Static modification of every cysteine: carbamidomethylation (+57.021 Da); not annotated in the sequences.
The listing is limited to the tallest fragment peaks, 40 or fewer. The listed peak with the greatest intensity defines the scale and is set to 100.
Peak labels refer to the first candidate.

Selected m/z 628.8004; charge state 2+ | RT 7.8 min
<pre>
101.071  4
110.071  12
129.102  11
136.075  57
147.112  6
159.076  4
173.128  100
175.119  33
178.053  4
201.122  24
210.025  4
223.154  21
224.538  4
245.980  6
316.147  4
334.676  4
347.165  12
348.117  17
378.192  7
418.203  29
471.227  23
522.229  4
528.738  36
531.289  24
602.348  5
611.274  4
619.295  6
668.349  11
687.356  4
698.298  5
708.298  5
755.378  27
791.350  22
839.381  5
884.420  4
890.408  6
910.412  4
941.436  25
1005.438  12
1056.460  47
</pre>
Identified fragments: y1 (175.119), y3 (347.165), y4 (418.203), y5 (531.289), y6 (668.349), y6 2+ (334.676), y7 (755.378), y7 2+ (378.192), y8 (884.420), y9 (941.436), y9 2+ (471.227), y10 (1056.460), y10 2+ (528.738), b2 (201.122), b3 (316.147), b8 (839.381), b9 (910.412), b7-H2O (708.298), a2 (173.128), imm(H) (110.071)
Best candidate: SIDGESHLAGDR - probable, 90%
Modifications: none | Chemical formula: C50H81N17O21 | Matched intensity: 68% | Bonds covered: 9 of 11 | Protein: Major vault protein alpha (mvpA, P34118) | Residues: 342-353 | Species: Dictyostelium discoideum | Observed mass: 1255.586 Da | Order taken from the database: S1-I2, G10-D11

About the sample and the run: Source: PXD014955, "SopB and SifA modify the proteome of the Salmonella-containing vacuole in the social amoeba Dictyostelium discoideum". Organisms in this study: Dictyostelium discoideum and Salmonella enterica subsp. enterica serovar Typhimurium str. 14028S. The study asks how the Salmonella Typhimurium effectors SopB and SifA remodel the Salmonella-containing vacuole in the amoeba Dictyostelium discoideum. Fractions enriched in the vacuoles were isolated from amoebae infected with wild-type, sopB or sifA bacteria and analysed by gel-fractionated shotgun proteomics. Conditions of this sample: fraction: gel slice 4. The protein sample was treated with trypsin for digestion. Setup: Q Exactive, HCD.